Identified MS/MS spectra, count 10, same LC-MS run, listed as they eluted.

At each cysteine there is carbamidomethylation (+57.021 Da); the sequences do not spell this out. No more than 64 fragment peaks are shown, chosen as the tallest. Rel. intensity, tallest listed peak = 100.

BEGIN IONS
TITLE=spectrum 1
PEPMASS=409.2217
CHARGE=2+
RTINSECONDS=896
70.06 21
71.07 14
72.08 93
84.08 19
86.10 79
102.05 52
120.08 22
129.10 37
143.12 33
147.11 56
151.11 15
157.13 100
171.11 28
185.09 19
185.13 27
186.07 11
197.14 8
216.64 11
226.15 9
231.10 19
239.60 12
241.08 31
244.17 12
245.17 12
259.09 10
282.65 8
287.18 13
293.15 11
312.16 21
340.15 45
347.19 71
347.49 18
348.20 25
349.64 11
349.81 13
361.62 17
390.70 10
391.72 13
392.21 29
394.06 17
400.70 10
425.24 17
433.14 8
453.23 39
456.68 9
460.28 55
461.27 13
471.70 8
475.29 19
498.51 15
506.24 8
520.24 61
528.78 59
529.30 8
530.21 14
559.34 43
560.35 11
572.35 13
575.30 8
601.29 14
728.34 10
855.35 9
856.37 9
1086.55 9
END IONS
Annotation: [(72.08, "V immonium"), (84.08, "K-NH3 immonium"), (86.10, "L/I immonium"), (102.05, "a1"), (129.10, "y1-H2O"), (147.11, "y1"), (231.10, "a2"), (241.08, "b2-H2O"), (259.09, "b2"), (340.15, "b3-H2O"), (347.19, "y3"), (400.70, "parent-NH3²⁺"), (453.23, "b4-H2O"), (460.28, "y4"), (559.34, "y5")]
Call: EEVLAEK (very likely)
Bond coverage: 4 of 6 | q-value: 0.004 | Order not fixed by the main ion series: A5-E6

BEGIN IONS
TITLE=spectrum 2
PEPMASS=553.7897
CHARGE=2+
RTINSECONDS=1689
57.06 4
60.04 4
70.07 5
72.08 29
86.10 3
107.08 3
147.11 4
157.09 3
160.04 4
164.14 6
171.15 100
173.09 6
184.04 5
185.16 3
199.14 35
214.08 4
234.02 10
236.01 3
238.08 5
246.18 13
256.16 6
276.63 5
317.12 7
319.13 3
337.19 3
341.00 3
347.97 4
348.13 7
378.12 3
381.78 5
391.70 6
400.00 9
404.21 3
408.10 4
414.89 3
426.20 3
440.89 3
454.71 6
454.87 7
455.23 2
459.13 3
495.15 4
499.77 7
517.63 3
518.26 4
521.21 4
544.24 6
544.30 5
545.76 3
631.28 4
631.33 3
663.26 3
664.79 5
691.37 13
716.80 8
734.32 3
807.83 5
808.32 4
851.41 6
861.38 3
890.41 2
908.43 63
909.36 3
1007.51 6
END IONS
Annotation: [(60.04, "S immonium"), (72.08, "V immonium"), (147.11, "y1"), (157.09, "int. VG"), (171.15, "a2"), (199.14, "b2"), (246.18, "y2"), (256.16, "b3"), (317.12, "int. VGC"), (337.19, "y6-H2O²⁺"), (408.10, "int. CSC"), (454.71, "y8²⁺"), (663.26, "b6"), (691.37, "y6"), (851.41, "y7"), (861.38, "b8"), (890.41, "y8-H2O"), (908.43, "y8"), (1007.51, "y9")]
Call: VVGCSCVVVK (near certain)
Bond coverage: 7 of 9 | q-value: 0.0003 | Source protein: 40S ribosomal protein S12 (L484_003301, W9RC98) | Residues: 92-101 | Order not fixed by the main ion series: S5-C6

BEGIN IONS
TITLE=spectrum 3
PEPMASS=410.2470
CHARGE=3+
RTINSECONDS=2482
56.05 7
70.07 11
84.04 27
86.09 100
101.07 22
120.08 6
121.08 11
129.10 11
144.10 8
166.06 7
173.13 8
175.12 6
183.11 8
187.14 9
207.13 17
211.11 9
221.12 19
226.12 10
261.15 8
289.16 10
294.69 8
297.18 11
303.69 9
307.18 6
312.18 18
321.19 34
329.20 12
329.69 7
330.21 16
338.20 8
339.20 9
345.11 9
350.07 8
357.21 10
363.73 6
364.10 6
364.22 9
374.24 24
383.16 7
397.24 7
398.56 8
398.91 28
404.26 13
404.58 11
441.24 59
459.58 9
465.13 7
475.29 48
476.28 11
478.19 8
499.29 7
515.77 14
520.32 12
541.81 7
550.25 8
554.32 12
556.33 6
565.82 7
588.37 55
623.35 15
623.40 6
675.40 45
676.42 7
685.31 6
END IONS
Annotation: [(70.07, "P immonium"), (86.09, "L/I immonium"), (221.12, "b4²⁺"), (226.12, "int. PQ"), (261.15, "y2"), (294.69, "y5²⁺"), (312.18, "b6-H2O²⁺"), (321.19, "b6²⁺"), (329.20, "y6-H2O²⁺"), (329.69, "y6-NH3²⁺"), (338.20, "y6²⁺"), (357.21, "y3-NH3"), (374.24, "y3"), (404.58, "parent-NH3³⁺"), (441.24, "b4"), (475.29, "y4"), (476.28, "b9-NH3²⁺"), (541.81, "b10²⁺"), (554.32, "b5"), (588.37, "y5"), (623.35, "b6-H2O"), (675.40, "y6")]
Call: KSPQLSLTLNK (near certain)
Bond coverage: 7 of 10 | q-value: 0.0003 | Source protein: Protein EXORDIUM (L484_012731, W9R7W8) | Residues: 103-113 | Order not fixed by the main ion series: K1-Q4

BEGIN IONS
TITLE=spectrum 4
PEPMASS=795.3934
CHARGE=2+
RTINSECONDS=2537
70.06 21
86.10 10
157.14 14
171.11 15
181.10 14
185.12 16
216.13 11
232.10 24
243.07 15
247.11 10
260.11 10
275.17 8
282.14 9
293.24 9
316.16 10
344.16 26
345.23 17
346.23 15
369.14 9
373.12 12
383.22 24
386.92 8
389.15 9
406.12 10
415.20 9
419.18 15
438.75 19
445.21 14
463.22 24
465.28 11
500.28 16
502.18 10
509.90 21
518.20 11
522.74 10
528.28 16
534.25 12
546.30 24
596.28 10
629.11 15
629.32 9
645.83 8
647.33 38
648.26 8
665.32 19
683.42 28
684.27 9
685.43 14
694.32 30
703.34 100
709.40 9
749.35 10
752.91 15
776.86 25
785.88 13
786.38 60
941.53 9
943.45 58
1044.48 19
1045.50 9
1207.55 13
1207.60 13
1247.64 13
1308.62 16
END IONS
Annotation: [(70.06, "P immonium"), (86.10, "L/I immonium"), (185.12, "b2"), (383.22, "b4"), (445.21, "y4-NH3"), (463.22, "y9-H2O²⁺"), (522.74, "y10²⁺"), (528.28, "b5-H2O"), (546.30, "b5"), (629.32, "b6-H2O"), (647.33, "b6"), (694.32, "y13-H2O²⁺"), (703.34, "y13²⁺"), (786.38, "parent-H2O²⁺"), (943.45, "y9"), (1044.48, "y10"), (1207.55, "y11"), (1308.62, "y12")]
Call: ALPTYTPESPADATR (very likely)
Bond coverage: 5 of 14 | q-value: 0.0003 | Source protein: transketolase (L484_025582, W9RGS5) | Residues: 425-439 | Order not fixed by the main ion series: A1-L2, P7-R15

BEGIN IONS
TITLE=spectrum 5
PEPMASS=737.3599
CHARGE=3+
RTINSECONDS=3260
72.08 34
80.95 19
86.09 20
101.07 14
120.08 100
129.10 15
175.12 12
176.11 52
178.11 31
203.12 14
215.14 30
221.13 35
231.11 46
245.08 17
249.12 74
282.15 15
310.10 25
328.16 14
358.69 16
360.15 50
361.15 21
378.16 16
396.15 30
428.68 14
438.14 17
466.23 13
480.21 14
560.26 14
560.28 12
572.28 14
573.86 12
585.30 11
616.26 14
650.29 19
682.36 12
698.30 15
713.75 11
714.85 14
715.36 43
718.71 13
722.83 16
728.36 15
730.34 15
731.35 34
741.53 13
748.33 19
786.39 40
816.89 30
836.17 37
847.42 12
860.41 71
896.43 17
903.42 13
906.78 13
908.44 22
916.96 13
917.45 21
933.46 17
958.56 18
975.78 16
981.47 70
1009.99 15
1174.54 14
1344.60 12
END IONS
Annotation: [(120.08, "F immonium"), (129.10, "y1-H2O"), (221.13, "a2"), (231.11, "b2-H2O"), (249.12, "b2"), (282.15, "int. PPS"), (360.15, "b3-H2O"), (378.16, "b3"), (715.36, "y7"), (786.39, "y8"), (816.89, "y16²⁺"), (860.41, "y17²⁺"), (908.44, "y18-NH3²⁺"), (916.96, "y18²⁺"), (981.47, "y19²⁺")]
Call: FTELSGNDIFKGDAPPSSAEK (very likely)
Bond coverage: 6 of 20 | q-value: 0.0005 | Source protein: DUF4057 domain-containing protein (L484_021568, W9S3B2) | Residues: 233-253 | Order not fixed by the main ion series: F1-T2, G6-D13, P15-K21

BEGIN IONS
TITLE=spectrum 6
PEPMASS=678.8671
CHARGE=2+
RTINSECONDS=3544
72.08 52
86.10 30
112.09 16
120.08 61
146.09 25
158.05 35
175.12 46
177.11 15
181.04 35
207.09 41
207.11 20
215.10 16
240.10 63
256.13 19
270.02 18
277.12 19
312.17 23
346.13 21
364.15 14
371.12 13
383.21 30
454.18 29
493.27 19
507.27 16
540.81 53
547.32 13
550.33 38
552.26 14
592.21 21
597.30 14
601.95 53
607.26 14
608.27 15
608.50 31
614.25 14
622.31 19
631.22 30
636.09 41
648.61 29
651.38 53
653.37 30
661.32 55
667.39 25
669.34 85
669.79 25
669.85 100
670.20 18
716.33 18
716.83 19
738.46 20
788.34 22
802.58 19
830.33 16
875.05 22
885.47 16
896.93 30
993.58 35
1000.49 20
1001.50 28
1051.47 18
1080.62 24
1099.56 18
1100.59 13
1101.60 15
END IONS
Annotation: [(72.08, "V immonium"), (86.10, "L/I immonium"), (112.09, "R-NH3 immonium"), (120.08, "F immonium"), (175.12, "y1"), (277.12, "b2"), (346.13, "b3-H2O"), (364.15, "b3"), (540.81, "y9²⁺"), (667.39, "y5"), (993.58, "y8"), (1080.62, "y9")]
Call: FESLVNHLIER (very likely)
Bond coverage: 4 of 10 | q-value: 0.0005 | Source protein: Heat shock 70 kDa protein, mitochondrial (L484_014800, W9SKK5) | Residues: 343-353 | Order not fixed by the main ion series: F1-E2, L4-N6, H7-E10

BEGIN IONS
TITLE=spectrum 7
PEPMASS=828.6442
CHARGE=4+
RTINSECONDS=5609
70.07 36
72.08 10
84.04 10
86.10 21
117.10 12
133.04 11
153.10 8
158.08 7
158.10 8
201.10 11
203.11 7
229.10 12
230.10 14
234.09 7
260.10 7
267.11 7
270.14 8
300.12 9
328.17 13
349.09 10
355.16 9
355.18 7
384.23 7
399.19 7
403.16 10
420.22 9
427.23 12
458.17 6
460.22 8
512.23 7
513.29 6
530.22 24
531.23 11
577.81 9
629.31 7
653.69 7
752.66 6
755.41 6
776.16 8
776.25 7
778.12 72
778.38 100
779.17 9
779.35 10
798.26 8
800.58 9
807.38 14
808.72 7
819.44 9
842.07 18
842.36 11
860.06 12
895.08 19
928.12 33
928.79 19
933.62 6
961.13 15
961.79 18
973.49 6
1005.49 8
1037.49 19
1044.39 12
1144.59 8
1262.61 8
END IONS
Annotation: [(70.07, "P immonium"), (72.08, "V immonium"), (84.04, "E-H2O immonium"), (86.10, "L/I immonium"), (133.04, "C(cam) immonium"), (300.12, "b3"), (328.17, "int. PMV"), (420.22, "y3"), (427.23, "int. PMVV"), (512.23, "b5-H2O"), (513.29, "y8²⁺"), (530.22, "b5"), (577.81, "y9²⁺"), (629.31, "b6"), (755.41, "y14²⁺"), (778.12, "y28⁴⁺"), (778.38, "y28⁴⁺ iso1"), (895.08, "y24³⁺"), (928.12, "y25³⁺"), (961.13, "y26³⁺"), (973.49, "y18²⁺")]
Call: SDPMVVCTMEESGEHIVAGAGELHLEICLK (very likely)
Bond coverage: 10 of 29 | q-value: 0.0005 | Source protein: Elongation factor 2 (L484_016271, W9R0F3) | Residues: 552-581 | Order not fixed by the main ion series: S1-D2, C7-S12, G13-I16, V17-G21, L23-I27, C28-K30

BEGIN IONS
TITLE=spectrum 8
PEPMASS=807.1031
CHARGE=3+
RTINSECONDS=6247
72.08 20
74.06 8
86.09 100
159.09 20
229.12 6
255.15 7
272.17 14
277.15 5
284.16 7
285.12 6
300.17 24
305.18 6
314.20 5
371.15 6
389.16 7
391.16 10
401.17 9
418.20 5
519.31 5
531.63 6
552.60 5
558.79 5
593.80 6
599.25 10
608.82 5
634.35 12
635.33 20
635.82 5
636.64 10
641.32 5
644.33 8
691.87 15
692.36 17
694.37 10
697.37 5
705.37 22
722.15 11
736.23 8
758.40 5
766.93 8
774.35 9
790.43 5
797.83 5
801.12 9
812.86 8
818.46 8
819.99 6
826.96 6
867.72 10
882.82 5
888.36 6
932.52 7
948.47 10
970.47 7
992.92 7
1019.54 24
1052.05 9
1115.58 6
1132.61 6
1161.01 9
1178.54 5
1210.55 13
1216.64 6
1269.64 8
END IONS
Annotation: [(86.09, "L/I immonium"), (159.09, "a1"), (272.17, "a2"), (300.17, "b2"), (305.18, "y3"), (389.16, "int. SEAT"), (519.31, "y5"), (608.82, "y12-NH3²⁺"), (634.35, "y6"), (697.37, "b7-H2O"), (705.37, "y7"), (818.46, "y8"), (932.52, "y9"), (1019.54, "y10"), (1052.05, "y22-NH3²⁺"), (1115.58, "b11"), (1132.61, "y11"), (1216.64, "y12-NH3"), (1269.64, "b13-H2O")]
Call: WLLGGTSALSEATISNLADTLSAK (very likely)
Bond coverage: 10 of 23 | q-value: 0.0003 | Order not fixed by the main ion series: W1-L2, L3-E11, A12-T13, T20-L21, S22-K24

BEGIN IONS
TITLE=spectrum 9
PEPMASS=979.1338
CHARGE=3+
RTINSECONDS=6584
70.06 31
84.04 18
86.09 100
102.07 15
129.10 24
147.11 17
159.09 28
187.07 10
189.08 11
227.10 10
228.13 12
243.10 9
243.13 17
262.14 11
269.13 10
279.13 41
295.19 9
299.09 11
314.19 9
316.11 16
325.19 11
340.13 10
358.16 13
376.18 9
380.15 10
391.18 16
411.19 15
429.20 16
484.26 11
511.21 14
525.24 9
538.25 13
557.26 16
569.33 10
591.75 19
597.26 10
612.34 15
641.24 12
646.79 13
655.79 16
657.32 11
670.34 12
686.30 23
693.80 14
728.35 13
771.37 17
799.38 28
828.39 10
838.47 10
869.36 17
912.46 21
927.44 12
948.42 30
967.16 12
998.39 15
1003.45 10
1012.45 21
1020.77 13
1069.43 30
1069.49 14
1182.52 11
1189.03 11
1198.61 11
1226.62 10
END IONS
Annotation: [(84.04, "E-H2O immonium"), (86.09, "L/I immonium"), (129.10, "y1-H2O"), (147.11, "y1"), (243.13, "b2"), (262.14, "y2"), (358.16, "b3"), (391.18, "y3"), (411.19, "b4-H2O"), (429.20, "b4"), (538.25, "y4"), (646.79, "y11-H2O²⁺"), (655.79, "y11²⁺"), (657.32, "b6"), (728.35, "b7"), (799.38, "b8"), (869.36, "y7"), (912.46, "b9"), (948.42, "y16²⁺"), (998.39, "y8"), (1003.45, "y17-H2O²⁺"), (1012.45, "y17²⁺"), (1069.43, "y9"), (1182.52, "y10"), (1189.03, "y21-NH3²⁺"), (1198.61, "a11"), (1226.62, "b11")]
Call: IEDAIDAAIQWLDGNQLAESDEFEDK (very likely)
Bond coverage: 18 of 25 | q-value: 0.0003 | Source protein: Heat shock 70 kDa protein 4 (L484_026318, W9R8D4) | Residues: 576-601 | Order not fixed by the main ion series: I1-E2, I5-D6, L12-N15, S20-E22

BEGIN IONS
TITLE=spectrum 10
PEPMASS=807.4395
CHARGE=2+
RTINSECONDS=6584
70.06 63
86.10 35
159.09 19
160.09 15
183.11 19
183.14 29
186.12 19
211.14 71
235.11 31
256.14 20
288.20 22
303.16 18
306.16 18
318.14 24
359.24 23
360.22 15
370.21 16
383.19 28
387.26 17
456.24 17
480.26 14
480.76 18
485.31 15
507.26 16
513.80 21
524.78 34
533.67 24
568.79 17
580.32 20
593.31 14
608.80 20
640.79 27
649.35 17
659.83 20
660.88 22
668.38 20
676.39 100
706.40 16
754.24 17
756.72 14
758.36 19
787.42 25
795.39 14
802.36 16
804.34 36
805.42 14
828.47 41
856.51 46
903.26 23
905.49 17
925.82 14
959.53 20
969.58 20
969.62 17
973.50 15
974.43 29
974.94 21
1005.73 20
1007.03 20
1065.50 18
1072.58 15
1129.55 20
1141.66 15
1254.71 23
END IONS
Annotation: [(70.06, "P immonium"), (86.10, "L/I immonium"), (235.11, "a2"), (288.20, "y2"), (485.31, "y8²⁺"), (676.39, "y12²⁺"), (758.36, "b7"), (856.51, "y7"), (969.58, "y8"), (1141.66, "y10"), (1254.71, "y11")]
Call: DFPLGDLPMLQVLR (very likely)
Bond coverage: 6 of 13 | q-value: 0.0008 | Source protein: Imidazole glycerol phosphate synthase hisHF (L484_008077, W9R2X5) | Residues: 455-468 | Order not fixed by the main ion series: D1-F2, G5-D6, P8-V12, L13-R14

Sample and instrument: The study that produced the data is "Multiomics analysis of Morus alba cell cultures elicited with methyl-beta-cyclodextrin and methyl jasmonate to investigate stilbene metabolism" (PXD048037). Species of origin: Morus alba. Experimental condition: material: suspension culture cells; extract: total protein, phenol extraction, tryptic digest; treatment: control (unelicited); time: 72 h. The protease here was trypsin. How were the spectra acquired? On 6550 iFunnel Q-TOF LC/MS, using CID.